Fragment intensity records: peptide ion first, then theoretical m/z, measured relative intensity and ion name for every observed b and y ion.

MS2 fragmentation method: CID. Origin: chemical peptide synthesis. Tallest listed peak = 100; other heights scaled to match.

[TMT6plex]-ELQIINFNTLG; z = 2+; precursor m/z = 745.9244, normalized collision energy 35
404.21   10 [y4] | 551.28   10 [y5] | 600.36   20 [b3] | 665.33   70 [y6] |
713.44   30 [b4] | 778.41   20 [y7] | 826.52   100 [b5] | 891.49   10 [y8] |
940.57   30 [b6] | 1087.63   30 [b7] | 1201.68   10 [b8]

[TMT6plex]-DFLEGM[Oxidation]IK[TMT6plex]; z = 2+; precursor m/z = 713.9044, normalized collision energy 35
345.20   53 [b1] | 376.28   47 [y1] | 468.28   2 [y6 2+] | 489.36   21 [y2] |
492.27   38 [b2] | 541.81   11 [y7 2+] | 605.35   53 [b3] | 636.40   10 [y3] |
693.42   56 [y4] | 734.39   100 [b4] | 791.41   21 [b5] | 822.46   26 [y5] |
935.54   26 [y6] | 938.45   20 [b6] | 1051.53   22 [b7] | 1082.61   54 [y7]

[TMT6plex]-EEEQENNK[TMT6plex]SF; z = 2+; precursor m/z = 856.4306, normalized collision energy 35
359.21   25 [b1] | 488.26   25 [b2] | 610.38   14 [y3] | 612.81   2 [y8 2+] |
617.30   34 [b3] | 724.42   16 [y4] | 730.38   68 [b8 2+] | 745.36   24 [b4] |
773.89   85 [b9 2+] | 838.46   100 [y5] | 874.40   28 [b5] | 967.50   16 [y6] |
988.44   17 [b6] | 1095.56   28 [y7] | 1102.48   15 [b7] | 1224.61   22 [y8] |
1353.65   18 [y9]

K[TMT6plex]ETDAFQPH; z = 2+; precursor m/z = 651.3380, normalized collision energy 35
253.13   27 [y2] | 387.71   2 [b5 2+] | 461.25   4 [b6 2+] | 487.31   5 [b2] |
525.28   4 [b7 2+] | 528.26   2 [y4] | 573.80   9 [b8 2+] | 588.36   2 [b3] |
599.29   18 [y5] | 703.38   30 [b4] | 774.42   8 [b5] | 815.37   2 [y7] |
921.49   14 [b6] | 1049.55   100 [b7] | 1146.60   3 [b8]

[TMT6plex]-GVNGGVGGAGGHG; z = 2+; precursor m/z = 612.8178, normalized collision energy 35
213.10   10 [y2] | 270.12   3 [y3] | 287.19   3 [b1] | 327.14   10 [y4] |
363.17   1 [y10 2+] | 386.26   8 [b2] | 398.18   8 [y5] | 420.19   1 [y11 2+] |
455.20   10 [y6] | 469.73   4 [y12 2+] | 500.30   12 [b3] | 512.22   28 [y7] |
557.32   9 [b4] | 575.30   100 [b12 2+] | 668.31   4 [y9] | 713.41   29 [b6] |
725.33   6 [y10] | 770.44   13 [b7] | 827.46   8 [b8] | 839.38   7 [y11] |
898.49   28 [b9] | 938.44   2 [y12] | 955.52   17 [b10] | 1012.54   51 [b11]

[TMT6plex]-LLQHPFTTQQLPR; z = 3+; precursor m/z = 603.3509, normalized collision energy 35
272.17   9 [y2] | 343.25   2 [b1] | 361.23   15 [b4 2+] | 385.26   4 [y3] |
409.76   3 [b5 2+] | 456.34   5 [b2] | 483.29   14 [b6 2+] | 495.77   2 [y8 2+] |
513.31   8 [y4] | 533.82   3 [b7 2+] | 544.30   100 [y9 2+] | 584.40   38 [b3] |
641.37   7 [y5] | 648.37   3 [b9 2+] | 712.40   11 [b10 2+] | 721.46   76 [b4] |
742.42   13 [y6] | 768.94   5 [b11 2+] | 817.47   2 [b12 2+] | 818.51   1 [b5] |
843.47   32 [y7] | 990.54   8 [y8] | 1087.59   17 [y9]

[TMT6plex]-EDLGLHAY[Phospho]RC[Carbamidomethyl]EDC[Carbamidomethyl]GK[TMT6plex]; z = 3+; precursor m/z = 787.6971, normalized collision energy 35
359.21   8 [b1] | 376.28   8 [y1] | 433.30   5 [y2] | 447.75   6 [b6 2+] |
474.24   45 [b2] | 483.27   1 [b7 2+] | 577.27   4 [y7 2+] | 587.32   7 [b3] |
593.33   75 [y3] | 604.78   4 [b8 2+] | 644.35   8 [b4] | 682.83   6 [b9 2+] |
698.78   5 [y8 2+] | 708.35   13 [y4] | 734.30   13 [y9 2+] | 757.43   34 [b5] |
762.85   9 [b10 2+] | 802.83   8 [y10 2+] | 827.37   18 [b11 2+] | 837.40   10 [y5] |
859.37   5 [y11 2+] | 884.88   100 [b12 2+] | 887.88   13 [y12 2+] | 894.49   6 [b6] |
944.43   69 [y13 2+] | 964.90   1 [b13 2+] | 965.53   4 [b7] | 993.41   5 [b14 2+] |
997.43   7 [y6] | 1001.94   5 [y14 2+] | 1208.56   1 [b8]